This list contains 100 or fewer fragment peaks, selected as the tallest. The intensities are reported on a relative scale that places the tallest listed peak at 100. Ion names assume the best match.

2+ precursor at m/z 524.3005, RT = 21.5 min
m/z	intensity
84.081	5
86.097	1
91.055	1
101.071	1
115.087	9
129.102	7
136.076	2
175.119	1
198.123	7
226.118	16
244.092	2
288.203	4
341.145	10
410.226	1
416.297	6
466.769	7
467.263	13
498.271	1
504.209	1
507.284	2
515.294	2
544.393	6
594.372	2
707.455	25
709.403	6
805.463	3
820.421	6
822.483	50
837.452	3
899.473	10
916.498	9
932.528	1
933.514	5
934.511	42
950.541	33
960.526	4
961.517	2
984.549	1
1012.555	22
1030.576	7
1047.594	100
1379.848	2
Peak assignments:
m/z 288.203: y2 +RL
m/z 416.297: y3 +K
m/z 544.393: y4 +K
m/z 707.455: y5 +Y
m/z 822.483: y6 +D
m/z 950.541: y7 +Q
m/z 226.118: b2 +PQ
m/z 341.145: b3 +D
m/z 504.209: b4 +Y
m/z 916.498: b7 +KKR
m/z 805.463: y6-NH3
m/z 932.528: y7-H2O
m/z 933.514: y7-NH3
m/z 466.769: y7-H2O²⁺
m/z 467.263: y7-NH3²⁺
m/z 899.473: b7-NH3
m/z 198.123: a2
m/z 515.294: precursor-H2O²⁺
m/z 1047.594: precursor
m/z 244.092: internal-QD
m/z 84.081: K-NH3 immonium
m/z 86.097: L/I immonium
m/z 101.071: Q immonium
m/z 136.076: Y immonium
Sequence: PQDYKKRL
Certainty: 0.99
Not ruled out: n/a
Mods: none
Theoretical neutral mass: 1046.5873 Da
Mass error: -0.8 ppm
Intensity explained: 73%
Bond coverage: 7 of 7
From protein: Catenin beta-1 (CTNNB1, P35222)
Residues: 667-674
Organism: Homo sapiens

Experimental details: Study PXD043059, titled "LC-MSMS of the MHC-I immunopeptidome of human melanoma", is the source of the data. The sample was obtained from Homo sapiens. Conditions of this sample: extract: MHC class I immunoprecipitated peptides. Data were acquired on peptides that had not been treated with a protease. Source instrument: orbitrap.